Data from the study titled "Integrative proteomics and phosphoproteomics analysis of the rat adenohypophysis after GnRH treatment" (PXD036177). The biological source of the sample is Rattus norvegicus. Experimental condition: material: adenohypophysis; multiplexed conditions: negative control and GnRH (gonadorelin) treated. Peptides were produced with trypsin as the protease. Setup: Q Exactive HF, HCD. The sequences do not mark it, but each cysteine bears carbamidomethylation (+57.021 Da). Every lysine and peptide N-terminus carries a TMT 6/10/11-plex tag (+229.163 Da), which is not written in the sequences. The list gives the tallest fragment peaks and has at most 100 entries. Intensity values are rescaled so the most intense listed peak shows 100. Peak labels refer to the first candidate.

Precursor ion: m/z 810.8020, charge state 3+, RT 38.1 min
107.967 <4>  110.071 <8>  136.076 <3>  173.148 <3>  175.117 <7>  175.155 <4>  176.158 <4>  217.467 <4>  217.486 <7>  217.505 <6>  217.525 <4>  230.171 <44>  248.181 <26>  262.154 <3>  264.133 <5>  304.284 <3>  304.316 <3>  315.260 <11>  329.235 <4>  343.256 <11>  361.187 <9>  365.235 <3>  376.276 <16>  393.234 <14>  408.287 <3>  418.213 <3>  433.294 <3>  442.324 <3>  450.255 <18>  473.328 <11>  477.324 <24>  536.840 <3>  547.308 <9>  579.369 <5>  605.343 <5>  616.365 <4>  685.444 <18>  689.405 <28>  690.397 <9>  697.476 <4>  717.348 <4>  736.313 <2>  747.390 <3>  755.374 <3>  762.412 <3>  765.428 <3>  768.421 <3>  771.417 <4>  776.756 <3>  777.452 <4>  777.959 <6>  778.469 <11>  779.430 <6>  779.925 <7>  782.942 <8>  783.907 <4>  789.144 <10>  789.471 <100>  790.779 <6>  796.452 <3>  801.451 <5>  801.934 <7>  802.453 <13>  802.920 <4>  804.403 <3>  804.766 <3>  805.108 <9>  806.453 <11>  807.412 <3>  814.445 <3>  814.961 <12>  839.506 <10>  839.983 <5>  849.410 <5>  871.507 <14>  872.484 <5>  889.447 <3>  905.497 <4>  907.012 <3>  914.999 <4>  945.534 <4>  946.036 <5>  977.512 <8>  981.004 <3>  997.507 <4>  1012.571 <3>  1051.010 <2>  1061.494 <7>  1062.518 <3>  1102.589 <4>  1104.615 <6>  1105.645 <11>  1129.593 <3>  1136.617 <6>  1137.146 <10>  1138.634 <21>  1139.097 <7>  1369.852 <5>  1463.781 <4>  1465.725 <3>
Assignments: intact tag (230.17), a1 (315.26), b1 (343.26), y1 (376.28), y5-NH3^2 (393.23), y2 (477.32), y8^2 (685.44), y4 (689.41), b4 (747.39), parent-CH4SO^3 (789.47), b10-NH3^2 (806.45), b10^2 (814.96), b11^2 (871.51)
Proposed peptide: IM[Oxidation]QEEGQPLKLPDTK (99%)
Modifications: oxidation on M2
Elemental formula: C99[13C]12H187N22[15N]3O32S
Protein: PAT complex subunit CCDC47 (Ccdc47, Q5U2X6)
Position in protein: 342-356
Neutral mass: 2429.384 Da
Stretches of unproven order: M2-E4, E5-Q7, P8-K10, P12-D13